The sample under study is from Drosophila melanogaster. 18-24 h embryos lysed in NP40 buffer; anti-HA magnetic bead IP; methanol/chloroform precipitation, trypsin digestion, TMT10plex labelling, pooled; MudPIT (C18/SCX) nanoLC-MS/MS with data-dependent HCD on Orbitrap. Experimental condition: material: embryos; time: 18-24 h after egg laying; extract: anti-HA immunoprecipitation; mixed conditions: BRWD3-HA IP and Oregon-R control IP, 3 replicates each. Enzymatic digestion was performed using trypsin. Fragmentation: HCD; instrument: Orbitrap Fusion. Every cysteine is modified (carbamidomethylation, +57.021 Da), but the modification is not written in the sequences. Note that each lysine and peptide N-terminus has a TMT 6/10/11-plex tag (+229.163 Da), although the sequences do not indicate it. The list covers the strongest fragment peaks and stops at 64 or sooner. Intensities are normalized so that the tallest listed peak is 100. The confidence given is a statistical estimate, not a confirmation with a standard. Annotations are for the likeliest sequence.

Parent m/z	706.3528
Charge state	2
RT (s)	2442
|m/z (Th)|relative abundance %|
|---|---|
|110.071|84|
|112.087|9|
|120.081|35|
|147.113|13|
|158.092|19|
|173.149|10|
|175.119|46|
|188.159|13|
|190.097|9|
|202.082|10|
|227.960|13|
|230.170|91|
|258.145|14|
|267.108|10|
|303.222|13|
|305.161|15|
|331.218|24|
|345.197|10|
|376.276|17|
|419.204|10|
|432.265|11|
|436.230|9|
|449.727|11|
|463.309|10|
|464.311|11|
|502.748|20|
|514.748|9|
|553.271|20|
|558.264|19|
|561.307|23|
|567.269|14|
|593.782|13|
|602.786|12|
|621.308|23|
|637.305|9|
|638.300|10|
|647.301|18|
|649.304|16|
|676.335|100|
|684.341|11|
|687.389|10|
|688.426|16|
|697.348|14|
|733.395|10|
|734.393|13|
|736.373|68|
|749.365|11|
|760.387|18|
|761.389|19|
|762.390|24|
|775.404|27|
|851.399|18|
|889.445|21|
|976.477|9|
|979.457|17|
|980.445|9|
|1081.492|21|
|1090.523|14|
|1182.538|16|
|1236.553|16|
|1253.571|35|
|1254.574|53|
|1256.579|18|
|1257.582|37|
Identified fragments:
  175.119 y1 +R
  436.230 y3 +NF
  637.305 y5 +NS
  736.373 y6 +V
  851.399 y7 +D
  980.445 y8 +E
  1081.492 y9 +T
  331.218 b1 +T
  432.265 b2 +T
  561.307 b3 +E
  676.335 b4 +D
  775.404 b5 +V
  889.445 b6 +N
  976.477 b7 +S
  1090.523 b8 +N
  158.092 y1-17
  305.161 y2-17
  419.204 y3-17
  303.222 a1
  697.348 precursor-18(2+)
  112.087 imm(R-17)
  120.081 imm(F)
  230.170 whole tag
Candidate sequences: {"TTEDVNSNFR": 0.99}
Precursor error: -2.2 ppm | Intensity explained: 46% | Backbone bonds with an ion: 9 of 9 | Source protein: ORF (ORF, Q8I7Q1) | Protein's organism: Drosophila melanogaster | Measured neutral mass: 1410.691 Da | Order not fixed by the main ion series: none